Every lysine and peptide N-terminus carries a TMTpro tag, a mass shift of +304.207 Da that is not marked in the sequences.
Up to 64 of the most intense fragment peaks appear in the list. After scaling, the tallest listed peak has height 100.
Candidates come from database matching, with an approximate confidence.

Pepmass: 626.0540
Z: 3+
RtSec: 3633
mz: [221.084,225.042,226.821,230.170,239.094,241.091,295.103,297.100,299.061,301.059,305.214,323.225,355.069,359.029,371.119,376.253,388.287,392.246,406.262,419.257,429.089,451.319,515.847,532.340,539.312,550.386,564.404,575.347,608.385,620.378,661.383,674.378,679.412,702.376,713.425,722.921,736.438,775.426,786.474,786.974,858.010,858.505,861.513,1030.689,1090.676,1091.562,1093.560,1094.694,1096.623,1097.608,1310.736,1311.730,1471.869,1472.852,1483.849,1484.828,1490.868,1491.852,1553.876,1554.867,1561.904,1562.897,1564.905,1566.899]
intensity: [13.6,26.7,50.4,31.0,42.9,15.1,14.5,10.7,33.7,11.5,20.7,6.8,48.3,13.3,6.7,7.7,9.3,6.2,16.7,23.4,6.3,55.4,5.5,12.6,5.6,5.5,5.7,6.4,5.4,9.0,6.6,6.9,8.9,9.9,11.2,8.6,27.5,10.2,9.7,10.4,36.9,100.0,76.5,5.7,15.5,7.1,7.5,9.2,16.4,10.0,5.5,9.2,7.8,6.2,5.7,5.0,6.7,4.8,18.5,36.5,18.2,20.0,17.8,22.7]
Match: NIENAFKK
Certainty: 90%
Modified residues: only the fixed ones | Formula: C67[13C]21H145N15[15N]6O22 | Calculated mass: 1875.1400 Da | Mass error: +0.1 ppm | Intensity explained: 15% | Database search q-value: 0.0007 | Protein match: Tetraacyldisaccharide 4'-kinase (lpxK, Q6MMX4) | Location: 281-288
Peak assignments: 305.21 -> cleaved tag | 419.26 -> b1 | 451.32 -> y1 | 515.85 -> y3++ | 532.34 -> b2 | 608.39 -> y5++ | 620.38 -> precursor-NH3+++ | 661.38 -> b3 | 713.43 -> b7++ | 775.43 -> b4 | 1030.69 -> y3

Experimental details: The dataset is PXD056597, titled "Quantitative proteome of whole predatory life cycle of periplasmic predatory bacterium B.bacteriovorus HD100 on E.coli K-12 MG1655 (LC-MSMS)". Material from Bdellovibrio bacteriovorus HD100 was analysed. The sample: strain: HD100 and K-12 MG1655; material: cell pellet; genotype: wild type; medium: Ca/HEPES buffer. Proteins were subjected to digestion with trypsin. Spectra from Orbitrap Fusion Lumos.